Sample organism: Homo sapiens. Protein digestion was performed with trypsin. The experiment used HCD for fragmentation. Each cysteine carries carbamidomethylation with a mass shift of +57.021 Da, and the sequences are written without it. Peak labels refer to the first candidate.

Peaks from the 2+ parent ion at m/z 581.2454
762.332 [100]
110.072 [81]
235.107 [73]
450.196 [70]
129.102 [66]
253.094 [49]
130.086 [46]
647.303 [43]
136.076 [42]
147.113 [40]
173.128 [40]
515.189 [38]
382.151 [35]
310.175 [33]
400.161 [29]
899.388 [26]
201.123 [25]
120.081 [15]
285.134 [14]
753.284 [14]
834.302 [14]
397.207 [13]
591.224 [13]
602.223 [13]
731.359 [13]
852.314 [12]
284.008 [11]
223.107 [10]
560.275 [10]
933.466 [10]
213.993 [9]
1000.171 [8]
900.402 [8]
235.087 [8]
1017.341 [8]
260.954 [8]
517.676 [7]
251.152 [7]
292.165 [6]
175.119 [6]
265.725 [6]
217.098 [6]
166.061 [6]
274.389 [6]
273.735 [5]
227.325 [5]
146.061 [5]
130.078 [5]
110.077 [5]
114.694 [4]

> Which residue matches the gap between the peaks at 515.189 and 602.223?
Peak-to-peak difference 87.034; matches serine (S), residue mass 87.032.

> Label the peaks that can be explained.
110.072 is imm. H | 120.081 is imm. F | 129.102 is y1-18 | 130.086 is y1-17 | 136.076 is imm. Y | 147.113 is y1 | 235.107 is a2 | 253.094 is int. HD | 285.134 is int. FH | 292.165 is y2-18 | 310.175 is y2 | 382.151 is b3-18 | 397.207 is y3 | 400.161 is b3 | 450.196 is y7(2+) | 515.189 is b4 | 560.275 is y4 | 602.223 is b5 | 647.303 is y5 | 762.332 is y6 | 834.302 is b7-18 | 852.314 is b7 | 899.388 is y7

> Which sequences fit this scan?
DFHDSYSYK
Est. probability: 99%

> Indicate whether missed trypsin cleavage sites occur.
It has none.

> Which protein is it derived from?
Ligand-dependent nuclear receptor corepressor-like protein (LCORL, Q8N3X6), residues 329 to 337.